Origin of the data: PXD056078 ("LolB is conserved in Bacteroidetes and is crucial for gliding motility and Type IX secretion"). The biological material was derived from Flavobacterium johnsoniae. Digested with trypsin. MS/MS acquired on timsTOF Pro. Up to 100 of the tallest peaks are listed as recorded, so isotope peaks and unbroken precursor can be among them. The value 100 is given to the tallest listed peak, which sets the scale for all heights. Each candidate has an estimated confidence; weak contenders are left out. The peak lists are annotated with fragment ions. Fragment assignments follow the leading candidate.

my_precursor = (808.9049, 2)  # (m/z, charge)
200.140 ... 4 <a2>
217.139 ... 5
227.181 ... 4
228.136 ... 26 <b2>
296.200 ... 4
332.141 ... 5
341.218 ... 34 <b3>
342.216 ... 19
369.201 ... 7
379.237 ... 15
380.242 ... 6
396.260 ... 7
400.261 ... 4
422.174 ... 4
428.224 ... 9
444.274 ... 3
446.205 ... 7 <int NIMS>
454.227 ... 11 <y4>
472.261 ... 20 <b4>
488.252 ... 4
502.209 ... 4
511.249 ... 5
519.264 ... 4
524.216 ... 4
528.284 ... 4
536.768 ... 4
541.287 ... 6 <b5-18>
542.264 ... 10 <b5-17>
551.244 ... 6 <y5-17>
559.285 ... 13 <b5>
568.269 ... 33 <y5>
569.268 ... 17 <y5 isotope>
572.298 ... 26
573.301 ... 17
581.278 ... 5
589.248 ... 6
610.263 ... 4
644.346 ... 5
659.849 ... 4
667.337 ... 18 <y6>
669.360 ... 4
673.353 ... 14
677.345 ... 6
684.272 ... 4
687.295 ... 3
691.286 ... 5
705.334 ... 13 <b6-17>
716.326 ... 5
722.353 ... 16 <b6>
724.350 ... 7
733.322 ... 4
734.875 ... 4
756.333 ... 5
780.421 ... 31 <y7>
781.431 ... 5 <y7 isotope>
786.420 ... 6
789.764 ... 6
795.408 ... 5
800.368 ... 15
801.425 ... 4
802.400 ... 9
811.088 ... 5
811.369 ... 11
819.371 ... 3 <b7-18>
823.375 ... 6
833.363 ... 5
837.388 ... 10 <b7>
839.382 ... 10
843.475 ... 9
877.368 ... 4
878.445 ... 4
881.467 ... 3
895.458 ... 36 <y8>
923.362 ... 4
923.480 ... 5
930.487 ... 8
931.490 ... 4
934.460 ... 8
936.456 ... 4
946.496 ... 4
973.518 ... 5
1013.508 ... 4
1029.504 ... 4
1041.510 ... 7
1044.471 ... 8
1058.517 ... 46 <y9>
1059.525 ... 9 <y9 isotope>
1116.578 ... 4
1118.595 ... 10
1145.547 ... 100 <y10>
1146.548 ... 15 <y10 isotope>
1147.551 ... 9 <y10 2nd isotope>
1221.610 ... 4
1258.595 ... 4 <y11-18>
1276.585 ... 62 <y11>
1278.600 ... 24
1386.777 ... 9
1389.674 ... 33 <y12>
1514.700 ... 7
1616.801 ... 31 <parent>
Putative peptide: INIMSYDLVNGYSK (confident)
Modified residues: none; Elemental formula: C72H113N17O23S; Theoretical neutral mass: 1615.7916 Da; Error: +2.3 ppm; Bond coverage: 9 of 13; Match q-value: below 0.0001; Observed mass: 1615.795 Da; Order not shown by the fragments: I1-N2, G11-K14